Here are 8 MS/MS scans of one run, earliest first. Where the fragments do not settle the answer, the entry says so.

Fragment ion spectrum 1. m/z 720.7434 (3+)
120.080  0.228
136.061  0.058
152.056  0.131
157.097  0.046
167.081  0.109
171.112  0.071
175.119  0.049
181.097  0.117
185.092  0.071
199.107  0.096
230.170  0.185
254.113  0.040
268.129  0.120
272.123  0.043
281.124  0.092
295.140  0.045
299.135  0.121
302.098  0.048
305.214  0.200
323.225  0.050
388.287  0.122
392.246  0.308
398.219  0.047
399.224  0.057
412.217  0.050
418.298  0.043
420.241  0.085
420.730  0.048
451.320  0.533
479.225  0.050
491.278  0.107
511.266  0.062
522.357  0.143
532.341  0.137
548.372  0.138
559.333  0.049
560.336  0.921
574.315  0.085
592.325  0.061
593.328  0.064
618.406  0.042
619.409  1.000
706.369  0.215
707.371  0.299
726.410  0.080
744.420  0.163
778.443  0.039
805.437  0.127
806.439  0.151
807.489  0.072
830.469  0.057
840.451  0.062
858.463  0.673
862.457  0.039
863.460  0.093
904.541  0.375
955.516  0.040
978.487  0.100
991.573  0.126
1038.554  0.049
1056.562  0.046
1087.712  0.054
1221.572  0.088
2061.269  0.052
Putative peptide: (tmtpro)-SPAPSNPTLSPSTPAK(tmtpro)
How sure: 0.99
Modified residues: a TMTpro tag on the N-terminus and a TMTpro tag on K16
Molecular formula: C83[13C]14H160N20[15N]4O30
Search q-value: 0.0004
Order not shown by the fragments: P2-A3, P4-S5, S12-T13
Peak labels:
y1 +K(tmtpro) 451.32
y2 +A 522.36
y3 +P 619.41
y5 +ST 807.49
y6 +P 904.54
y7 +S 991.57
b1 +(tmtpro)-S 392.25
b3 +PA 560.34
b5 +PS 744.42
b6 +N 858.46
b7 +P 955.52
b8 +T 1056.56
b5-H2O 726.41
b6-H2O 840.45
b8-H2O 1038.55
a3 532.34
a6 830.47
PS-CO internal 157.10
PS-H2O internal 167.08
PT-CO internal 171.11
PT-H2O internal 181.10
PS internal 185.09
PT internal 199.11
SPS-H2O internal 254.11
SPS internal 272.12
PSN-H2O internal 281.12
PSN internal 299.14
PTLS internal 399.22
intact tag 305.21

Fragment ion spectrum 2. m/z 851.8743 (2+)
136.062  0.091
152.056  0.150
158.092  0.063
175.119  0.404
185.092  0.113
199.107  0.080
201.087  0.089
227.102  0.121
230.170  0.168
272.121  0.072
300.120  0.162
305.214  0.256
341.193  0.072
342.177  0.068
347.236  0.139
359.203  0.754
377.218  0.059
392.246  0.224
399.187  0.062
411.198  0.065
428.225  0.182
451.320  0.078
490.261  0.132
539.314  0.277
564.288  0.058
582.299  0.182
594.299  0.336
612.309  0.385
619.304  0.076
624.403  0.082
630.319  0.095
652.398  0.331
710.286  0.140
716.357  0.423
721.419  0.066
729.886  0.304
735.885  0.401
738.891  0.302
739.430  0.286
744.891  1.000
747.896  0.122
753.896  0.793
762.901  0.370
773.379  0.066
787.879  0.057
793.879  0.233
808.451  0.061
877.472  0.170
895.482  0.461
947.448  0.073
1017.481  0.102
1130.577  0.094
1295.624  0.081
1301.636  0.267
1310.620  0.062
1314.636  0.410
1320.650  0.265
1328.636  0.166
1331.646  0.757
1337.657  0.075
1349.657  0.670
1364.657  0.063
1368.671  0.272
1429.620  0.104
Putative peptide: (tmtpro)-SFISSS(ph)PSS(ph)PSR
How sure: 0.80
Not ruled out: (tmtpro)-SFISS(ph)SPSS(ph)PSR (confidence 0.15)
Peak labels under the best match:
y1 +R 175.12
y3 +PS 359.20
y6 +PSS(ph) 710.29
b1 +(tmtpro)-S 392.25
b2 +F 539.31
b3 +I 652.40
b4 +S 739.43
y1-NH3 158.09
y3-H2O 341.19
y3-NH3 342.18
y4-H3PO4 428.23
y6-H3PO4 612.31
b4-H2O 721.42
b5-H2O 808.45
b6-H3PO4 895.48
a3 624.40
intact tag 305.21

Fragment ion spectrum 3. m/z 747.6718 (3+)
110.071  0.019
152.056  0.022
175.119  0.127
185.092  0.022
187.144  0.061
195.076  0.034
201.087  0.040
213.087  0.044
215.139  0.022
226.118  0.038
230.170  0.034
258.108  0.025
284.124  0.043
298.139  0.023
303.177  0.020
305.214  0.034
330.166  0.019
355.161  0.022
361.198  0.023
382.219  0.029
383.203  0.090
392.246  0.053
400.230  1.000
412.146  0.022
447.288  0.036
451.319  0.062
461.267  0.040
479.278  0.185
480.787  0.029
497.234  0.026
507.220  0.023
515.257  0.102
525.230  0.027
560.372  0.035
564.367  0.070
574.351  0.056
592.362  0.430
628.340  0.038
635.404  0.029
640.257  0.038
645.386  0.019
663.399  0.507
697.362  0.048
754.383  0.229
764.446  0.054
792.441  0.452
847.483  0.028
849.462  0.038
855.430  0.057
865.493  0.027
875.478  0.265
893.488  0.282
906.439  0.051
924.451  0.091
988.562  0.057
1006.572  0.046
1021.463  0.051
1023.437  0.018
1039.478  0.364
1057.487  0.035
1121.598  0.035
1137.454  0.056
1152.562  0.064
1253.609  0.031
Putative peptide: (tmtpro)-SSLAETLDS(ph)TGS(ph)LDPQR
How sure: 0.98
Modified residues: a TMTpro tag on the N-terminus, phosphorylation on S9 and phosphorylation on S12
Molecular formula: C80[13C]7H148N22[15N]2O40P2
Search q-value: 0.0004
Order not shown by the fragments: S9-S12
Peak labels:
y1 +R 175.12
y2 +Q 303.18
y3 +P 400.23
y4 +D 515.26
y5 +L 628.34
b1 +(tmtpro)-S 392.25
b2 +S 479.28
b3 +L 592.36
b4 +A 663.40
b5 +E 792.44
b6 +T 893.49
b7 +L 1006.57
b8 +D 1121.60
y3-H2O 382.22
y3-NH3 383.20
y6-H3PO4 697.36
y7-H3PO4 754.38
y8-H3PO4 855.43
y10-H3PO4 1137.45
b2-H2O 461.27
b3-H2O 574.35
b4-H2O 645.39
b6-H2O 875.48
b7-H2O 988.56
a3 564.37
a4 635.40
a5 764.45
a6 865.49
DP-CO internal 185.09
TL-CO internal 187.14
AE internal 201.09
DP internal 213.09
TL internal 215.14
PQ internal 226.12
TLD internal 330.17
intact tag 305.21

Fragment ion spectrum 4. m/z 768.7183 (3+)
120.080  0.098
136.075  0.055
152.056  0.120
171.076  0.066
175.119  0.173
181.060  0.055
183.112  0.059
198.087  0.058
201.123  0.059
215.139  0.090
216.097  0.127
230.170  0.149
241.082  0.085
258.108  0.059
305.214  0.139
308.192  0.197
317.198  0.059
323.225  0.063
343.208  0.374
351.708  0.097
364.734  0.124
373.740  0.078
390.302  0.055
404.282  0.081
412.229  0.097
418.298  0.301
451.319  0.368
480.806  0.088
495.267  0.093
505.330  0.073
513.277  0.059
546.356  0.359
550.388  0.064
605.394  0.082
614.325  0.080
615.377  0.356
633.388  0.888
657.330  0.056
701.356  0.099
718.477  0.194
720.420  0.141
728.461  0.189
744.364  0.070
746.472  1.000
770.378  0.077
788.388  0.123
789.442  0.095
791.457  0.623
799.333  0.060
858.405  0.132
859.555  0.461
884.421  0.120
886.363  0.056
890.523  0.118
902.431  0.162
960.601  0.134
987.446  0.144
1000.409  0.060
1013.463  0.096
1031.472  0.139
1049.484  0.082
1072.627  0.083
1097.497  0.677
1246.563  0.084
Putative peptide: (tmtpro)-LQSLLTSQENSSTTS(ph)PAR
How sure: 0.98
Modified residues: a TMTpro tag on the N-terminus and phosphorylation on S15
Molecular formula: C86[13C]7H160N25[15N]2O38P
Order not shown by the fragments: S7-E9, S12-S15, P16-A17
Peak labels:
y1 +R 175.12
y3 +PA 343.21
y7 799.33
y8 +S 886.36
y9 +N 1000.41
b1 +(tmtpro)-L 418.30
b2 +Q 546.36
b3 +S 633.39
b4 +L 746.47
b5 +L 859.56
b6 +T 960.60
y4-H3PO4 412.23
y5-H3PO4 513.28
y6-H3PO4 614.33
y7-H3PO4 701.36
y8-H3PO4 788.39
y9-H3PO4 902.43
y10-H3PO4 1031.47
y12-H3PO4 1246.56
b3-H2O 615.38
b4-H2O 728.46
a1 390.30
a3 605.39
a4 718.48
SL-H2O internal 183.11
QS-H2O internal 198.09
SL internal 201.12
LT internal 215.14
QS internal 216.10
QE internal 258.11
intact tag 305.21

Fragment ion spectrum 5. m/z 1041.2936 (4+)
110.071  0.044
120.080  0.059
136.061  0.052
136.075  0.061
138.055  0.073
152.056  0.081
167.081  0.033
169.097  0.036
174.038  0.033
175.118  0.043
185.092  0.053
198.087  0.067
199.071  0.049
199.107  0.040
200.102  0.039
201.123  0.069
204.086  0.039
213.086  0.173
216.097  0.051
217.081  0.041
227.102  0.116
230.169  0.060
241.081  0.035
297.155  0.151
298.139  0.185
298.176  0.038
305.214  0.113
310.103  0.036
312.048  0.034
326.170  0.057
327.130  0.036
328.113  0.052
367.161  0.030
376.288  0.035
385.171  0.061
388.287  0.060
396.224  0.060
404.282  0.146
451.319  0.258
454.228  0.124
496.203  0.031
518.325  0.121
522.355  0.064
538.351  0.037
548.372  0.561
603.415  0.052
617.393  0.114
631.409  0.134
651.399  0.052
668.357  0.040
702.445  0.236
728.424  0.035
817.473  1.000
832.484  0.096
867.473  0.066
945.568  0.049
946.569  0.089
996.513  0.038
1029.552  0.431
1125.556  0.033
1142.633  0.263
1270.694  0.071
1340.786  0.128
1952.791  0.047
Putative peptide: (tmtpro)-VNIADPDIQSEVSVQSPEAIAQQPAQVLSQS(ph)PK(tmtpro)
How sure: 0.85
Not ruled out: (tmtpro)-VNIADPDIQSEVSVQSPEAIAQQPAQVLS(ph)QSPK(tmtpro) (confidence 0.05)
Modified residues: a TMTpro tag on the N-terminus, phosphorylation on S31 and a TMTpro tag on K33
Molecular formula: C165[13C]14H296N43[15N]4O63P
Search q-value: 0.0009
Order not shown by the fragments: P6-D7, S10-S31
Peak labels under the best match:
y1 +K(tmtpro) 451.32
y2 +P 548.37
b1 +(tmtpro)-V 404.28
b2 +N 518.33
b3 +I 631.41
b4 +A 702.45
b5 +D 817.47
b7 +PD 1029.55
b8 +I 1142.63
b9 +Q 1270.69
y3-H3PO4 617.39
y5-H3PO4 832.48
y6-H3PO4 945.57
y10-H3PO4 1340.79
a1 376.29
a3 603.42
SP-H2O internal 167.08
PA internal 169.10
SP internal 185.09
QS-H2O internal 198.09
SE-H2O internal 199.07
PE-CO internal 199.11
AQ internal 200.10
LS internal 201.12
DP internal 213.09
QS internal 216.10
SE internal 217.08
PE internal 227.10
QPA internal 297.16
PEA internal 298.14
PDI internal 326.17
DPD internal 328.11
SPEA internal 385.17
PAQV internal 396.22
PDIQ internal 454.23
intact tag 305.21

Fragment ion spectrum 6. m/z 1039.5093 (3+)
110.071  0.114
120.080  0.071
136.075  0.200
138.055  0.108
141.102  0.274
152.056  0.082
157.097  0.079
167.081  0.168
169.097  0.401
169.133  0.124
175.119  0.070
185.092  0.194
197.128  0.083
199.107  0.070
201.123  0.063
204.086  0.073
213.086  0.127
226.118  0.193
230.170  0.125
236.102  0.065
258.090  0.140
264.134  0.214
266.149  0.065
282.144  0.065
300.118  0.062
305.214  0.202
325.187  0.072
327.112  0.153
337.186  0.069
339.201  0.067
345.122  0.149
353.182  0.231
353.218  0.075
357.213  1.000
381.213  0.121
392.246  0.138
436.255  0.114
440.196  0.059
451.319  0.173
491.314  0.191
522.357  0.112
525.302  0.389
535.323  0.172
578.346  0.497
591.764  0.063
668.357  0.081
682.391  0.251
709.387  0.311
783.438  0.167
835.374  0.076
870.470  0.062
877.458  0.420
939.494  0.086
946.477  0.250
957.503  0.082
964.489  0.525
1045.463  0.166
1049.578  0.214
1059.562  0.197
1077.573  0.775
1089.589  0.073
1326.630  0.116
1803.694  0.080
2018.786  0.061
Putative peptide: (tmtpro)-SVSPSDSLPC(cam)SLAGS(ph)PTPSPVPSPAPAGL
How sure: 0.45
Not ruled out: (tmtpro)-SVSPSDSLPC(cam)SLAGSPT(ph)PSPVPSPAPAGL (confidence 0.25); (tmtpro)-SVSPSDSLPC(cam)S(ph)LAGSPTPSPVPSPAPAGL (confidence 0.15); (tmtpro)-SVSPSDSLPC(cam)SLAGSPTPS(ph)PVPSPAPAGL (confidence 0.05)
Peak labels under the best match:
y4 357.21
y6 +PA 525.30
y8 +PS 709.39
y12 1089.59
b1 +(tmtpro)-S 392.25
b2 +V 491.31
b3 +S 578.35
b6 +PSD 877.46
b7 +S 964.49
b8 +L 1077.57
y4-H2O 339.20
b7-H2O 946.48
b8-H2O 1059.56
a8 1049.58
PA-CO internal 141.10
SP-CO internal 157.10
SP-H2O internal 167.08
PA internal 169.10
PV-CO internal 169.13
SP internal 185.09
PV internal 197.13
PT internal 199.11
SL internal 201.12
PAG internal 226.12
PC(cam) internal 258.09
PSP-H2O internal 264.13
PAP internal 266.15
PSP internal 282.14
PSD internal 300.12
PC(cam)S-H2O internal 327.11
PAPA internal 337.19
PC(cam)S internal 345.12
PSPA internal 353.18
PSPV internal 381.21
intact tag 305.21

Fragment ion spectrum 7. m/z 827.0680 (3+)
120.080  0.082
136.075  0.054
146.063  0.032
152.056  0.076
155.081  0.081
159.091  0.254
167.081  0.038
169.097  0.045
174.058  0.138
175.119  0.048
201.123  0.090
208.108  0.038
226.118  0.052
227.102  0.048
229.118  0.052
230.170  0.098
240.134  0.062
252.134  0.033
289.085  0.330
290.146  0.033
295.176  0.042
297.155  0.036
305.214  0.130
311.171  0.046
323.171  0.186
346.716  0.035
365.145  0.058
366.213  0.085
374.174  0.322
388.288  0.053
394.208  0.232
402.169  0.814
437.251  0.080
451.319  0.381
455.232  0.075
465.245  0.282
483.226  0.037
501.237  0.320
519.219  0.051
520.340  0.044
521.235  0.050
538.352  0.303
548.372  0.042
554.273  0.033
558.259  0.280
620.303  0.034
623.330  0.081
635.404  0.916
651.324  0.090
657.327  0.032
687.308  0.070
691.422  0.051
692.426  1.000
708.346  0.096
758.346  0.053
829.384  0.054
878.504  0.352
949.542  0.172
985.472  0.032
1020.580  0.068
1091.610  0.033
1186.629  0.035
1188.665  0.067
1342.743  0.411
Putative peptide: (ac)-MDLVGVSS(ph)PEPGPAAAWGPSK(tmtpro)
How sure: 0.75
Not ruled out: (ac)-MDLVGVS(ph)SPEPGPAAAWGPSK(tmtpro) (confidence 0.20)
Peak labels under the best match:
y1 +K(tmtpro) 451.32
y2 +S 538.35
y3 +P 635.40
y4 +G 692.43
y4++ 346.72
y5 +W 878.50
y6 +A 949.54
y7 +A 1020.58
y8 +A 1091.61
y9 +P 1188.67
y11 +PG 1342.74
b1 +(ac)-M 174.06
b2 +D 289.09
b3 +L 402.17
b4 +V 501.24
b5 +G 558.26
b6 +V 657.33
y2-H2O 520.34
b4-H2O 483.23
a1 146.06
a3 374.17
PG internal 155.08
PA internal 169.10
DL-CO internal 201.12
GPA internal 226.12
PE internal 227.10
DL internal 229.12
PAA internal 240.13
PGP internal 252.13
GPAA internal 297.16
PAAA internal 311.17
PGPA internal 323.17
PGPAA internal 394.21
PGPAAA internal 465.25
PAAAWG internal 554.27
imm(W) 159.09
intact tag 305.21

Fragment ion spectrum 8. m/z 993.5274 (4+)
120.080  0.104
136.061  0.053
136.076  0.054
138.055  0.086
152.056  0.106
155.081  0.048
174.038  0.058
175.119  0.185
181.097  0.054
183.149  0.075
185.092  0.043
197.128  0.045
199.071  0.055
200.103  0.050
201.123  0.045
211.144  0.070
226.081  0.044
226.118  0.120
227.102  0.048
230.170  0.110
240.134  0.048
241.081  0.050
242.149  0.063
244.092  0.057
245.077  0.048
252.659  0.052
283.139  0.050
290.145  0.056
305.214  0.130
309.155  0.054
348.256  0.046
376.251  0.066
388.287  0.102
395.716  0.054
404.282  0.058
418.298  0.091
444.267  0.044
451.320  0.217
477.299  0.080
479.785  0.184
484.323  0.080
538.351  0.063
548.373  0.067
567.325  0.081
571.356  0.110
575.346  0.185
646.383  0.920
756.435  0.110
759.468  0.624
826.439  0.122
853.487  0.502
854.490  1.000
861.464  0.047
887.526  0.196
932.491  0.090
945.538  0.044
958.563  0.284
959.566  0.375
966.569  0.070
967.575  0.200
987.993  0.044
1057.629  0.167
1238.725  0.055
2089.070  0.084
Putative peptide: (tmtpro)-AQAALQAVS(ph)AVQSGNLSLPGATANEGTLLPGQSPVLR
How sure: 0.30
Not ruled out: (tmtpro)-AQAALQAVSAVQSGNLSLPGATANEGT(ph)LLPGQSPVLR (confidence 0.20); (tmtpro)-AQAALQAVSAVQSGNLS(ph)LPGATANEGTLLPGQSPVLR (confidence 0.15); (tmtpro)-AQAALQAVSAVQS(ph)GNLSLPGATANEGTLLPGQSPVLR (confidence 0.15); something unlisted (confidence 0.20)
Peak labels under the best match:
y1 +R 175.12
y4 +PVL 484.32
y5 +S 571.36
y7 +GQ 756.44
y8 +P 853.49
y9 +L 966.57
b1 +(tmtpro)-A 376.25
b3 +QA 575.35
b4 +A 646.38
b5 +L 759.47
b6 +Q 887.53
b7 +A 958.56
b8 +V 1057.63
a1 348.26
PG internal 155.08
LP-CO internal 183.15
SP internal 185.09
PV internal 197.13
QA internal 200.10
LS internal 201.12
LP internal 211.14
NE-H2O internal 226.08
PGA internal 226.12
LQ internal 242.15
NE internal 244.09
PGQ internal 283.14
intact tag 305.21

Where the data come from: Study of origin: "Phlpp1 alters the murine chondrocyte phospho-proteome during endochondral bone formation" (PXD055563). Sample from Mus musculus. The study asks whether the phosphatases Phlpp1 and Phlpp2 regulate endochondral ossification and how their loss changes chondrocyte signaling. Chondrocytes from wild type, Phlpp1-/-, Phlpp2-/- and Phlpp1/2 double knockout mice were profiled by TMTpro-multiplexed total and phospho-proteomics, alongside transcriptomics. The sample: material: chondrocytes; extract: phosphopeptide enriched (Fe-NTA); fraction: 07. Protease used: trypsin. The instrument was Orbitrap Fusion Lumos.